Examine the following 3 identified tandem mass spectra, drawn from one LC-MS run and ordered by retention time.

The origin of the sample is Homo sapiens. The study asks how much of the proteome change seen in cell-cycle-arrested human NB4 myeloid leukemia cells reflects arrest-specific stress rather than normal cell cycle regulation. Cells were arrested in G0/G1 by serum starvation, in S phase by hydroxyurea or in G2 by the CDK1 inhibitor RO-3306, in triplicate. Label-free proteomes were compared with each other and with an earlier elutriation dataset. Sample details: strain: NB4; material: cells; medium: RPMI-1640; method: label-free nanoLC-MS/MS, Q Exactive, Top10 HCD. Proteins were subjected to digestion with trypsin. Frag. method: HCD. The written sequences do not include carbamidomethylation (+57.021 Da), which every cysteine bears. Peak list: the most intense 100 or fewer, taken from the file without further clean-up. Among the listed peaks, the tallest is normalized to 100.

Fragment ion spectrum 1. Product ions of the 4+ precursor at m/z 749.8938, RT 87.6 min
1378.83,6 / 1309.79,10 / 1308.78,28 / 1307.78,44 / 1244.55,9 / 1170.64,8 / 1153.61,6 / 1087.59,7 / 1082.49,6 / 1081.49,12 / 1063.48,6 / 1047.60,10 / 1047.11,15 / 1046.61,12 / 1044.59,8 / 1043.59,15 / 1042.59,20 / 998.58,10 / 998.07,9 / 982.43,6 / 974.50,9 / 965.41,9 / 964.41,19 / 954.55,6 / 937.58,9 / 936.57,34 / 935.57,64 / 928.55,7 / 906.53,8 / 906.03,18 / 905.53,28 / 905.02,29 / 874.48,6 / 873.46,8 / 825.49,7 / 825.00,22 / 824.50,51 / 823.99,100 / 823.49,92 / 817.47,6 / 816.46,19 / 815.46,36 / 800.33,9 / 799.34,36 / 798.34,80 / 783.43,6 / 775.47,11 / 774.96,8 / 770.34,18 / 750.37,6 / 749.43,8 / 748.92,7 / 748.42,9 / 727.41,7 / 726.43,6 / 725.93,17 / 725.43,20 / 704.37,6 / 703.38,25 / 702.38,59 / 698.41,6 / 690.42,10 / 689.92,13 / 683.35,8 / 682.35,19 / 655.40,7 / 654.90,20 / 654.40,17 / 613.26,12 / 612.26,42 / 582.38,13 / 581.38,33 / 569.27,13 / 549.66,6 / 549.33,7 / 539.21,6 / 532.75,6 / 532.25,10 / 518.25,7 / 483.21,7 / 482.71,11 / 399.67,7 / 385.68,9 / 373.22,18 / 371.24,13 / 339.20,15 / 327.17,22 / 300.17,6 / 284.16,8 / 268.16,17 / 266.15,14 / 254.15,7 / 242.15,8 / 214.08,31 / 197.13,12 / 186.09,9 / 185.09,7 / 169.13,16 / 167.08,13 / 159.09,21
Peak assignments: 371.24 = y(3), 581.38 = y(5), 935.57 = y(9), 1307.78 = y(12), 654.40 = y(12)²⁺, 1378.83 = y(13), 689.92 = y(13)²⁺, 725.43 = y(14)²⁺, 774.96 = y(15)²⁺, 823.49 = y(16)²⁺, 549.33 = y(16)³⁺, 905.02 = y(17)²⁺, 954.55 = y(18)²⁺, 998.07 = y(19)²⁺, 1046.61 = y(20)²⁺, 702.38 = y(26)⁴⁺, 242.15 = internal VAA, 266.15 = internal PSV-H2O, 268.16 = internal PVA, 284.16 = internal PSV, 339.20 = internal PVAA, 373.22 = internal PFK, 159.09 = imm. W, 549.66 = y(16)³⁺ isotope, 582.38 = y(5) isotope, 654.90 = y(12)²⁺ isotope, 655.40 = y(12)²⁺ 2nd isotope, 690.42 = y(13)²⁺ isotope, 725.93 = y(14)²⁺ isotope, 726.43 = y(14)²⁺ 2nd isotope, 775.47 = y(15)²⁺ isotope, 823.99 = y(16)²⁺ isotope, 824.50 = y(16)²⁺ 2nd isotope, 825.00 = y(16)²⁺ 3rd isotope, 905.53 = y(17)²⁺ isotope, 906.03 = y(17)²⁺ 2nd isotope, 906.53 = y(17)²⁺ 3rd isotope, 936.57 = y(9) isotope, 937.58 = y(9) 2nd isotope, 1047.11 = y(20)²⁺ isotope, 1047.60 = y(20)²⁺ 2nd isotope, 1308.78 = y(12) isotope, 1309.79 = y(12) 2nd isotope
Proposed peptides:
* [Carbamyl]-M[Oxidation]AVDQDWPSVYPVAAPFKPSAVPLPVR (very likely)
Bond coverage: 13 of 26 | Species: Homo sapiens | Stretches of unproven order: A2-W7, P16-K18, P19-V22, P23-L24, P25-R27

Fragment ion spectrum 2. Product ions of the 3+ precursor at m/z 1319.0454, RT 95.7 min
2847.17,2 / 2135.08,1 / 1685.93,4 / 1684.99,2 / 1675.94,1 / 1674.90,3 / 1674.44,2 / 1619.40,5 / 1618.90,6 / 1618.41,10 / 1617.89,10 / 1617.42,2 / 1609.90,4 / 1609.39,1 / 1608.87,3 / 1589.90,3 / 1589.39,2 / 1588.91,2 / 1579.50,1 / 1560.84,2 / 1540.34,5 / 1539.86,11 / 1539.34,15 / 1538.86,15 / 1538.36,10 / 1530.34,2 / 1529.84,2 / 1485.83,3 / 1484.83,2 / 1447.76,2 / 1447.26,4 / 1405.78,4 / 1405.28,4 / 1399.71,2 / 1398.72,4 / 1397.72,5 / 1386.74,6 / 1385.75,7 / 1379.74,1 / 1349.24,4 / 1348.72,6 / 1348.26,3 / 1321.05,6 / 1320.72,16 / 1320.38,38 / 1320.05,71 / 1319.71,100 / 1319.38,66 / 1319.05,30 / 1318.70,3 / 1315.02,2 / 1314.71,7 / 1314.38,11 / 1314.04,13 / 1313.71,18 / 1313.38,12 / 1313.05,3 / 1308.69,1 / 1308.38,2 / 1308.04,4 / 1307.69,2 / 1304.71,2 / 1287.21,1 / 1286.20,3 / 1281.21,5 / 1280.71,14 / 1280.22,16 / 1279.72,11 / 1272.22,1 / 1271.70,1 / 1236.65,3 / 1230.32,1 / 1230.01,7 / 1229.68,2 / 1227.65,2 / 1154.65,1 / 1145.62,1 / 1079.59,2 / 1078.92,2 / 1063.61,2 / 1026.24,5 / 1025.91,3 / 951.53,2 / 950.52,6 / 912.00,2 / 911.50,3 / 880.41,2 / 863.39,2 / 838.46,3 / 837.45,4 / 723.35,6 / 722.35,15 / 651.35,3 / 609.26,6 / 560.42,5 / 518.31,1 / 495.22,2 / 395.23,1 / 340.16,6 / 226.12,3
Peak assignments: 395.23 = y(3), 651.35 = y(5), 837.45 = y(7), 950.52 = y(8), 1063.61 = y(9), 1385.75 = y(12), 1484.83 = y(13), 911.50 = y(16)²⁺, 1279.72 = y(23)²⁺, 1348.26 = y(24)²⁺, 1538.36 = y(28)²⁺, 1588.91 = y(29)²⁺, 1617.42 = y(30)²⁺, 495.22 = b(5), 609.26 = b(6), 722.35 = b(7), 880.41 = b(9), 1397.72 = b(14), 1529.84 = y(28)-NH3²⁺, 1608.87 = y(30)-NH3²⁺, 863.39 = b(9)-NH3, 1227.65 = b(24)-NH3²⁺, 1313.05 = precursor-H2O³⁺, 1313.38 = precursor-NH3³⁺, 1319.05 = precursor³⁺, 226.12 = internal PQ, 340.16 = internal PQN, 518.31 = internal PGLLH, 723.35 = b(7) isotope, 912.00 = y(16)²⁺ isotope, 951.53 = y(8) isotope, 1280.22 = y(23)²⁺ isotope, 1280.71 = y(23)²⁺ 2nd isotope, 1281.21 = y(23)²⁺ 3rd isotope, 1313.71 = precursor-NH3³⁺ isotope, 1314.04 = precursor-NH3³⁺ 2nd isotope, 1314.38 = precursor-NH3³⁺ 3rd isotope, 1319.38 = precursor³⁺ isotope, 1319.71 = precursor³⁺ 2nd isotope, 1320.05 = precursor³⁺ 3rd isotope, 1386.74 = y(12) isotope, 1398.72 = b(14) isotope, 1399.71 = b(14) 2nd isotope, 1530.34 = y(28)-NH3²⁺ isotope, 1538.86 = y(28)²⁺ isotope
Proposed peptides:
* [Gln->pyro-Glu]-QASPQNLGTPGLLHPQTSPLLHSLVGQHILSVQQFTK (very likely)
Bond coverage: 15 of 36 | Species: Homo sapiens | Stretches of unproven order: Q1-Q5, P10-L13, P15-L21, H22-L24, G26-H28, S31-V32, F35-K37

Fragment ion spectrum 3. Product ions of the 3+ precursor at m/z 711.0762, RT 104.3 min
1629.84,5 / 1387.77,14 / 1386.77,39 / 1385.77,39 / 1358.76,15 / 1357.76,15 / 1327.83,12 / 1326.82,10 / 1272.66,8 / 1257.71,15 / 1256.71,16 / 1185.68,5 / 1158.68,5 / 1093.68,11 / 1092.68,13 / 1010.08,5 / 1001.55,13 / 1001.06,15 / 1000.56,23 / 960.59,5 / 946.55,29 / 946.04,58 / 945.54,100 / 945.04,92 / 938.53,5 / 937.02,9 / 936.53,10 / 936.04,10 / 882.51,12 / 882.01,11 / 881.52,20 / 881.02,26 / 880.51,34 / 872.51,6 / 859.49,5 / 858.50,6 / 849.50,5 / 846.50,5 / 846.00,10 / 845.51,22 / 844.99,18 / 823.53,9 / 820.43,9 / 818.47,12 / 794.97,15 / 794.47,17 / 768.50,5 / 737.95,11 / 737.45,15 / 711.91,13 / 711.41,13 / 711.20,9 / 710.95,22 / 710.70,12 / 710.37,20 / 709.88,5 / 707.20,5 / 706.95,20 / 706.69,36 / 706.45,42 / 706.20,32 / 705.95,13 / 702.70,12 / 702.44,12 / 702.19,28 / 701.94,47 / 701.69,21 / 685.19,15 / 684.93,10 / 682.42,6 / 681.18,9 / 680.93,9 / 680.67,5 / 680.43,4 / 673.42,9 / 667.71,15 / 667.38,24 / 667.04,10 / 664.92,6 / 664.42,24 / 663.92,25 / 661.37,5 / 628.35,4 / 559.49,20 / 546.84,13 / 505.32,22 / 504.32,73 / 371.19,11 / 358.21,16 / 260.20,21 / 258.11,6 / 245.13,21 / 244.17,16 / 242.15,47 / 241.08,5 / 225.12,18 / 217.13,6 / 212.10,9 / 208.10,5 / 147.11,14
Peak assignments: 147.11 = y(1), 260.20 = y(2), 504.32 = y(4), 960.59 = y(8), 1326.82 = y(11), 663.92 = y(11)²⁺, 737.45 = y(12)²⁺, 794.47 = y(13)²⁺, 844.99 = y(14)²⁺, 880.51 = y(15)²⁺, 945.04 = y(16)²⁺, 242.15 = b(2), 371.19 = b(3), 936.04 = y(16)-H2O²⁺, 936.53 = y(16)-NH3²⁺, 1000.56 = y(17)-NH3²⁺, 225.12 = b(2)-NH3, 358.21 = internal FPL, 505.32 = y(4) isotope, 664.42 = y(11)²⁺ isotope, 737.95 = y(12)²⁺ isotope, 794.97 = y(13)²⁺ isotope, 881.02 = y(15)²⁺ isotope, 881.52 = y(15)²⁺ 2nd isotope, 937.02 = y(16)-NH3²⁺ isotope, 945.54 = y(16)²⁺ isotope, 946.04 = y(16)²⁺ 2nd isotope, 946.55 = y(16)²⁺ 3rd isotope, 1001.06 = y(17)-NH3²⁺ isotope, 1001.55 = y(17)-NH3²⁺ 2nd isotope, 1327.83 = y(11) isotope
Proposed peptides:
* LQEATNFPLRPFVIPFLK as its M+1 isotope (very likely)
Bond coverage: 10 of 17 | Stretches of unproven order: L1-Q2, P8-R10, P11-I14, P15-F16